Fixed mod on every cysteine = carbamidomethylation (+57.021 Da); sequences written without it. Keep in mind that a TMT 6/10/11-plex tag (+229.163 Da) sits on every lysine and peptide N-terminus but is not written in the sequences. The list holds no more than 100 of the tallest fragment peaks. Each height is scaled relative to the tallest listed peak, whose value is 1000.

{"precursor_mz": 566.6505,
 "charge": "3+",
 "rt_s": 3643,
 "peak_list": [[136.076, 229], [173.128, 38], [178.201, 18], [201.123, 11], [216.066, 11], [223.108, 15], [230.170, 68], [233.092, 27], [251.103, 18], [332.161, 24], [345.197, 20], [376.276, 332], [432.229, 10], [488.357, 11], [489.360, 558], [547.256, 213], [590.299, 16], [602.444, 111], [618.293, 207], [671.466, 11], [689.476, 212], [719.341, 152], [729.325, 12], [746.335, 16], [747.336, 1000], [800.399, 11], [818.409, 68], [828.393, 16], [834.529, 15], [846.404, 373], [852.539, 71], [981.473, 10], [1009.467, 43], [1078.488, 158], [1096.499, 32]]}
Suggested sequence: DSDAEVYSIIK (very strong)
Molecular formula: C70[13C]8H126N14[15N]2O25; Monoisotopic mass: 1696.9289 Da; Precursor mass error: +0.4 ppm; Intensity explained: 98%; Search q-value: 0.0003; Protein match: Serine hydroxymethyltransferase, cytosolic (Shmt1, P50431); Position in protein: 22-32; Protein's organism: Mus musculus; Observed mass: 1696.930 Da; Residues the ladder does not order: none
Ion assignments: 136.076 (imm Y), 173.128 (SI-CO internal), 201.123 (SI internal), 223.108 (YS-CO internal), 230.170 (intact tag), 233.092 (YS-H2O internal), 251.103 (YS internal), 345.197 (b1), 376.276 (y1), 432.229 (b2), 489.360 (y2), 547.256 (b3), 590.299 (a4), 602.444 (y3), 618.293 (b4), 671.466 (y4-H2O), 689.476 (y4), 719.341 (a5), 729.325 (b5-H2O), 747.336 (b5), 818.409 (a6), 828.393 (b6-H2O), 834.529 (y5-H2O), 846.404 (b6), 852.539 (y5), 981.473 (a7), 1009.467 (b7), 1078.488 (b8-H2O), 1096.499 (b8)

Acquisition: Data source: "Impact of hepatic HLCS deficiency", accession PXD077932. Sample organism: Mus musculus. Sample details: run type: fraction series; material: liver; genotype: Hlcs floxed; time: 24 h fasted; tmt mix: eGFP-injected control and iCre-injected Hlcs liver knockout; fraction: 14. Digestion of the proteins employed trypsin. Data were collected with HCD fragmentation on Orbitrap Fusion Lumos.